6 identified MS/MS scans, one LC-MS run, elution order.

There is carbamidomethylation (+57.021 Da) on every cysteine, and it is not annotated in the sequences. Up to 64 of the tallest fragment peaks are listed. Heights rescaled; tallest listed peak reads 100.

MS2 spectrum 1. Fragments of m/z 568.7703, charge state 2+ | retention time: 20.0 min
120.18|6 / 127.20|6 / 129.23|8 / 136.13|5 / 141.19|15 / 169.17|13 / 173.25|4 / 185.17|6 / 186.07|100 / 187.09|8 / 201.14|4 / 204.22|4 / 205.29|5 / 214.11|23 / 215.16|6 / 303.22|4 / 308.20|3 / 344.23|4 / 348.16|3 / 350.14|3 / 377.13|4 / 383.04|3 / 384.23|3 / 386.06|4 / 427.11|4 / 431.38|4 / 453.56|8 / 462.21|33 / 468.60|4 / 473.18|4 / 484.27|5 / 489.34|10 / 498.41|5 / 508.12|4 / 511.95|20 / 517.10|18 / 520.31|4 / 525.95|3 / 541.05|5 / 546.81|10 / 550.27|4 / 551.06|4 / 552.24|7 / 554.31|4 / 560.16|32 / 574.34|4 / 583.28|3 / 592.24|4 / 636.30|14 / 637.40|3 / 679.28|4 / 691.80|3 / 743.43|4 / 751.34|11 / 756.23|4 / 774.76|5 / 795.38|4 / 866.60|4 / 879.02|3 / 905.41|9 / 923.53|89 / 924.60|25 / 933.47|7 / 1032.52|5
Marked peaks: [(204.22, "y2 +GK"), (489.34, "y4 +RE"), (636.30, "y5 +F"), (751.34, "y6 +D"), (923.53, "y8 +GD"), (462.21, "y8++"), (511.95, "y9++ +V"), (214.11, "b2 +NV"), (933.47, "b8"), (484.27, "b5-NH3"), (186.07, "a2"), (473.18, "a5"), (905.41, "y8-H2O or a8"), (560.16, "precursor-H2O++"), (120.18, "immonium F"), (637.40, "y5 isotope"), (924.60, "y8 isotope")]
Top candidate: NVGDDFREGK
Estimated confidence: 99%
Could also be: none
Share of listed intensity explained: 61%

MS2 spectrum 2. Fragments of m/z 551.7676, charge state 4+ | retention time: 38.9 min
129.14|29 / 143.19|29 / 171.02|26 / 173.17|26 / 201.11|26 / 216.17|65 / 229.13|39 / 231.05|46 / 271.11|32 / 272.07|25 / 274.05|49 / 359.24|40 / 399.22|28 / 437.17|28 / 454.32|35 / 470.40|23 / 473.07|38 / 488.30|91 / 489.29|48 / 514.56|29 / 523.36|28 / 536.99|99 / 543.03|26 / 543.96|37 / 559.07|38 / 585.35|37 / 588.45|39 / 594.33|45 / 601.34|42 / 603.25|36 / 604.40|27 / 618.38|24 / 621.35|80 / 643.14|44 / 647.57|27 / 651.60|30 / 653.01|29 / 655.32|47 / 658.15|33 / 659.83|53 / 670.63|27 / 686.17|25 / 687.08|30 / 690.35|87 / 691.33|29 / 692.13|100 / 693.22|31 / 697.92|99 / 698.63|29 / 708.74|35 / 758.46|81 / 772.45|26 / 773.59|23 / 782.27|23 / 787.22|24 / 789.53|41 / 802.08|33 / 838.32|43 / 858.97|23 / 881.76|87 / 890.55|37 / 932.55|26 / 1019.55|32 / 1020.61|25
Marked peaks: [(359.24, "y3 +SPR"), (488.30, "y4 +E"), (603.25, "y5 +D"), (690.35, "y6 +S"), (789.53, "y7 +V"), (890.55, "y8 +T"), (1019.55, "y9 +E"), (838.32, "y14++"), (559.07, "y14+++"), (881.76, "y15++ +S"), (621.35, "y16+++ +V"), (697.92, "y18+++ +DD"), (229.13, "b2 +ID"), (658.15, "b11++"), (858.97, "b15++"), (201.11, "a2"), (772.45, "y13-H2O++ or y7-NH3"), (691.33, "y6 isotope"), (1020.61, "y9 isotope")]
Top candidate: IDDVSLKNYHETVSDESPR
Estimated confidence: 99%
Could also be: none
Share of listed intensity explained: 35%

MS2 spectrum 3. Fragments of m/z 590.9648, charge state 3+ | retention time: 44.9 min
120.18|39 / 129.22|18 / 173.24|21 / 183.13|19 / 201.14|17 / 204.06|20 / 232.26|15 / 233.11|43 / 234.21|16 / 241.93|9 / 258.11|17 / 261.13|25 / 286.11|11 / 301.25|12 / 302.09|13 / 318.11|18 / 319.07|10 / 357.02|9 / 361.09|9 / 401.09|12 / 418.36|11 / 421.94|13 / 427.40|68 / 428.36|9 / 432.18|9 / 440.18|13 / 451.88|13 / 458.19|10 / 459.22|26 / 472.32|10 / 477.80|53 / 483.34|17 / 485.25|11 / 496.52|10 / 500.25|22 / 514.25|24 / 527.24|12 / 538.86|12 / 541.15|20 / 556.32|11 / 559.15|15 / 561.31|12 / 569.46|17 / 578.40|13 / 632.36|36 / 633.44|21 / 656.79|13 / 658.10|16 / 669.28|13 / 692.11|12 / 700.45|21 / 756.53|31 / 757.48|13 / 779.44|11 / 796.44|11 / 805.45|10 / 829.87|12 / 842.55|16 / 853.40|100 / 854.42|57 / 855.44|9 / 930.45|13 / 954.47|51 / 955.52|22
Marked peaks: [(232.26, "y2 +GR"), (483.34, "y5 +GGH"), (669.28, "y7 +GE"), (853.40, "y9 +PS"), (427.40, "y9++"), (954.47, "y10 +T"), (477.80, "y10++"), (527.24, "y11++ +V"), (692.11, "y14++ +EVT"), (261.13, "b2 +LF"), (318.11, "b3 +G"), (500.25, "b5-H2O"), (700.45, "b7-H2O"), (233.11, "a2"), (120.18, "immonium F"), (854.42, "y9 isotope"), (955.52, "y10 isotope")]
Top candidate: LFGAEVTVTPSGEGGHGR
Estimated confidence: 99%
Could also be: none
Share of listed intensity explained: 46%

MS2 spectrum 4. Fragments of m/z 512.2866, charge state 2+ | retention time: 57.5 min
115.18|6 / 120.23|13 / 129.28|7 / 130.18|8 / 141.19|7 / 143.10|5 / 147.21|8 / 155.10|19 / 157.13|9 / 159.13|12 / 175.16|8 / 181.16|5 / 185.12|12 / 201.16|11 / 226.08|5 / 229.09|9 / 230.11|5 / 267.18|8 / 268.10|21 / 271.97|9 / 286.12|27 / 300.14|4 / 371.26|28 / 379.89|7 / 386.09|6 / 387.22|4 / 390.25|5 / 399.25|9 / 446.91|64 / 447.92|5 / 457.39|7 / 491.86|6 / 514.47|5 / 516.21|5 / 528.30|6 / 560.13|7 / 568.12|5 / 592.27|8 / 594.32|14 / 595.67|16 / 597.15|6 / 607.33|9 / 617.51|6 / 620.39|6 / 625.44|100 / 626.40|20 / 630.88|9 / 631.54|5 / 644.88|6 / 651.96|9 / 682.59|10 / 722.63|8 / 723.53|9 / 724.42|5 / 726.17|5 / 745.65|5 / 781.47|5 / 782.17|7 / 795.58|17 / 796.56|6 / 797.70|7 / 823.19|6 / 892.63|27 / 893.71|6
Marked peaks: [(147.21, "y1 +K"), (528.30, "y6"), (625.44, "y7 +P"), (795.58, "y9 +GL"), (892.63, "y10 +P"), (446.91, "y10++"), (229.09, "b2 +MP"), (286.12, "b3 +G"), (399.25, "b4 +L"), (723.53, "b8"), (130.18, "y1-NH3"), (268.10, "b3-H2O"), (201.16, "a2"), (371.26, "a4"), (626.40, "y7 isotope"), (724.42, "b8 isotope"), (796.56, "y9 isotope"), (893.71, "y10 isotope")]
Top candidate: MPGLPGLGGPK
Estimated confidence: 99%
Could also be: none
Share of listed intensity explained: 52%

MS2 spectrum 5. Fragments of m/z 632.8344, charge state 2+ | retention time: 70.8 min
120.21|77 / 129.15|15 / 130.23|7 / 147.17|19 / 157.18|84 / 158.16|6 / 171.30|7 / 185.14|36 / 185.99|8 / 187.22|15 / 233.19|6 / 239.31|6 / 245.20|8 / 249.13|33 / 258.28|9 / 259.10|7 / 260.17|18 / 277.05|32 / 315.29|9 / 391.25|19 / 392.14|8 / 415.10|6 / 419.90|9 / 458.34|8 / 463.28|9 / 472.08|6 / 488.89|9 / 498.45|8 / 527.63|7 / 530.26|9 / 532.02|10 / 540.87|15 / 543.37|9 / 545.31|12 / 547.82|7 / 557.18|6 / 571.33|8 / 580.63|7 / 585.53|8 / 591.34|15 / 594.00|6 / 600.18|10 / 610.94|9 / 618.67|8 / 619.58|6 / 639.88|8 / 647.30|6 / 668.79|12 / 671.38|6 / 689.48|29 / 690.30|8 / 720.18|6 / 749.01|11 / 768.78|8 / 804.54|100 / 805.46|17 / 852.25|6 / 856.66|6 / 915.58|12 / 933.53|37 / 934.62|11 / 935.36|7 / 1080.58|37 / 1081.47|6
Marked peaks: [(147.17, "y1 +K"), (260.17, "y2 +L"), (391.25, "y3 +M"), (689.48, "y6 +AQV"), (804.54, "y7 +D"), (933.53, "y8 +E"), (1080.58, "y9 +F"), (540.87, "y9++"), (185.14, "b2 +AL"), (647.30, "b6"), (129.15, "y1-H2O"), (671.38, "y6-H2O"), (915.58, "y8-H2O"), (458.34, "y8-H2O++"), (157.18, "a2"), (120.21, "immonium F"), (690.30, "y6 isotope"), (805.46, "y7 isotope"), (934.62, "y8 isotope"), (1081.47, "y9 isotope")]
Top candidate: ALFEDAQVMLK
Estimated confidence: 99%
Could also be: none
Share of listed intensity explained: 58%

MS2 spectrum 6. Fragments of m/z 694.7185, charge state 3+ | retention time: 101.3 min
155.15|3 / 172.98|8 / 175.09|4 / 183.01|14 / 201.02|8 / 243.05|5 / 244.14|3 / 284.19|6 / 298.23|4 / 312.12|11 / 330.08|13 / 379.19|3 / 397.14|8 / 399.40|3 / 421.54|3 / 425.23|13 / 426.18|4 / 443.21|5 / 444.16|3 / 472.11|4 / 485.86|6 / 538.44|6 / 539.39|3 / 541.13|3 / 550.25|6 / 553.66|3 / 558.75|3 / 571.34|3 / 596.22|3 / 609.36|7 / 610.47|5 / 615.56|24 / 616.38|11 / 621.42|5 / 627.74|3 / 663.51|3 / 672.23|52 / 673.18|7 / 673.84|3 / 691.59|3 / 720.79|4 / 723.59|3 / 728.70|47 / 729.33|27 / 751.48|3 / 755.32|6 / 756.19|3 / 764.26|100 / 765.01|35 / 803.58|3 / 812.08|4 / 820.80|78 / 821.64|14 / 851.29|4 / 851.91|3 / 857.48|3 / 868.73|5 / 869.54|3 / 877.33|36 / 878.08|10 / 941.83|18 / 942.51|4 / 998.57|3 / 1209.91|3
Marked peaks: [(175.09, "y1 +R"), (615.56, "y10++"), (672.23, "y11++ +L"), (728.70, "y12++ +L"), (764.26, "y13++ +A"), (820.80, "y14++ +L"), (877.33, "y15++ +L"), (941.83, "y16++ +E"), (201.02, "b2 +EA"), (330.08, "b3 +E"), (443.21, "b4 +L"), (621.42, "b11++"), (183.01, "b2-H2O"), (312.12, "b3-H2O"), (425.23, "b4-H2O"), (609.36, "b6-H2O"), (426.18, "b4-H2O isotope")]
Top candidate: EAELLALLMQEVNRPISR
Estimated confidence: 99%
Could also be: none
Share of listed intensity explained: 63%

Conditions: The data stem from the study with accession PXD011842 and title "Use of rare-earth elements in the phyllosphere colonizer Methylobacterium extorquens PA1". Sample species: Methylorubrum extorquens PA1. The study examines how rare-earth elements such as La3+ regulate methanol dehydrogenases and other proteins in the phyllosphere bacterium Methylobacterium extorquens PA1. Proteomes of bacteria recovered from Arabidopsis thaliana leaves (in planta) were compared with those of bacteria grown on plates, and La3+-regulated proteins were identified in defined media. Conditions of this sample: strain: PA1; material: bacterial cells. Proteins were subjected to digestion with trypsin. The fragmentation method was HCD, and the measurements were made on Orbitrap Fusion. Fragment tolerance: 0.5 m/z.